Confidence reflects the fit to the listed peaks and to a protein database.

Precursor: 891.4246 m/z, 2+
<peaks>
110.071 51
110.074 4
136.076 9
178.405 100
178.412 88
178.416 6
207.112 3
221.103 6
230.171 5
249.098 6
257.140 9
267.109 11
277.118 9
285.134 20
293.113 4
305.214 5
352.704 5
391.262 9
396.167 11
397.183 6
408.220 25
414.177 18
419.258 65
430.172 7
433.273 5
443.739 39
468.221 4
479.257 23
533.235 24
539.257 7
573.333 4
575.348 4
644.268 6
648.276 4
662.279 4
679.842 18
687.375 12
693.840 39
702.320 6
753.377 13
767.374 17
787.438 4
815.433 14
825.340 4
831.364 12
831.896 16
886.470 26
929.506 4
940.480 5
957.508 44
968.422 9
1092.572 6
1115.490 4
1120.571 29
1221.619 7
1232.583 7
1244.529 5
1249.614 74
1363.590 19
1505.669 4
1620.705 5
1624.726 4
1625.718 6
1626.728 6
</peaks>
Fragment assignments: y4 (533.235) | y5 +E (662.279) | y6 +Y (825.340) | y12 (1363.590) | b1 +[+304.2071]-N (419.258) | b3 +PG (573.333) | b4 +N (687.375) | b5 +Q (815.433) | b6 +A (886.470) | b7 +A (957.508) | b8 +Y (1120.571) | b9 +E (1249.614) | b10^2 +H (693.840) | b11^2 +F (767.374) | b12^2 +E (831.896) | y5-H2O (644.268) | b7-NH3 (940.480) | b9-NH3 (1232.583) | a1 (391.262) | a5 (787.438) | a8 (1092.572) | a9 (1221.619) | internal-EH-H2O (249.098) | internal-HF-CO (257.140) | internal-EH (267.109) | internal-FE (277.118) | internal-HF (285.134) | internal-YE (293.113) | internal-EHF-H2O (396.167) | internal-PGNQ (397.183) | internal-EHF (414.177) | internal-YEH (430.172) | internal-PGNQA (468.221) | internal-PGNQAA (539.257) | imm(H) (110.071) | imm(Y) (136.076) | cleaved tag (305.214)
Potential peptides:
  [+304.2071]-NPGNQAAYEHFET - high, 99%
Modifications: a TMTpro tag on the N-terminus; Calculated monoisotopic mass: 1780.8341 Da; Matched intensity: 60%; Cleavages seen: 11 of 12; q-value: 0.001; Organism: Homo sapiens; Neutral mass: 1780.835 Da; Residues whose order the peaks leave open: P2-G3

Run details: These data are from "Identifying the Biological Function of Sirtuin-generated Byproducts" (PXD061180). Organism(s): Homo sapiens. The sample: strain: HCT116; material: cell lysate; extract: soluble fraction after 48-58 °C heat gradient; multiplexed treatments: water control, O-acetyl-ADP-ribose, ADP-ribose, nicotinamide, NAD, AMP (1 mM each). Protease for the digest: trypsin. Precursors were fragmented using HCD; instrument: Orbitrap Fusion Lumos.